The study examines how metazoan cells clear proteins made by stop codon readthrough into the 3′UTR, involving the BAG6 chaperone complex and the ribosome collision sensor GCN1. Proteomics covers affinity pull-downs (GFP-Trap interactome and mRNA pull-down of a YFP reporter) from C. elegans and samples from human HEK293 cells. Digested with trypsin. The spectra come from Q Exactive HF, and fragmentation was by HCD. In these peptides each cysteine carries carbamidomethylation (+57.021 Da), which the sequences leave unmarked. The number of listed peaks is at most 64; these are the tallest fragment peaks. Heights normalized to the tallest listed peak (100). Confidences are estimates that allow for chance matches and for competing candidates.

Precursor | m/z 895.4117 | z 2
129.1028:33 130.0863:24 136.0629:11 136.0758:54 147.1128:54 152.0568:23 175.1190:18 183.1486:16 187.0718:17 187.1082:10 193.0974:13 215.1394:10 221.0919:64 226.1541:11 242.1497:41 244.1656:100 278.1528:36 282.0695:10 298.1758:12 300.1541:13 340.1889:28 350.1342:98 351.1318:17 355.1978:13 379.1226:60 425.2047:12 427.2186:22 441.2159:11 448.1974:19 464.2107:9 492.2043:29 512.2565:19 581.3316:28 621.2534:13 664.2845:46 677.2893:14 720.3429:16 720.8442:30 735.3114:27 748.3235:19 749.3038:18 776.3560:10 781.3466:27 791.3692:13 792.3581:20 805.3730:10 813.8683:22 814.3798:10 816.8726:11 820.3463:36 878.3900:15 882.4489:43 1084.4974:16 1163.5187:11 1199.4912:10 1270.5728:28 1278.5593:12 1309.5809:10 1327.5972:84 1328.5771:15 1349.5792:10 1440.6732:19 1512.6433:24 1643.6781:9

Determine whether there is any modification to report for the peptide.
No, none.

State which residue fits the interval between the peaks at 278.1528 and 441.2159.
The spacing of 163.0631 matches tyrosine (Y), whose residue mass is 163.0633.

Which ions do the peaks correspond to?
147.1128 = y1 +K | 278.1528 = y2 +M | 441.2159 = y3 +Y | 512.2565 = y4 +A | 882.4489 = y7 +VRD | 1084.4974 = y9 +SD | 1270.5728 = y11 +GE | 1327.5972 = y12 +G | 1440.6732 = y13 +L | 720.8442 = y13++ | 813.8683 = y15++ +GE | 221.0919 = b2 +YG | 350.1342 = b3 +E | 1163.5187 = b11 | 1278.5593 = b12 +D | 1349.5792 = b13 +A | 1512.6433 = b14 +Y | 1643.6781 = b15 +M | 129.1028 = y1-H2O | 130.0863 = y1-NH3 | 1309.5809 = y12-H2O | 776.3560 = y14-H2O++ | 805.3730 = y15-NH3++ | 748.3235 = b14-NH3++ | 193.0974 = a2 | 187.0718 = int GE | 300.1541 = int GEL | 136.0758 = imm Y

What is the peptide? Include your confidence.
YGELGGESDVRDAYMK (secure, 99%)

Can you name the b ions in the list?
b2, b3, b11, b12, b13, b14 and b15.

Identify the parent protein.
NADH dehydrogenase [ubiquinone] 1 beta subcomplex subunit 10 (ndub-10, Q93831, Caenorhabditis elegans), residues 146 to 161.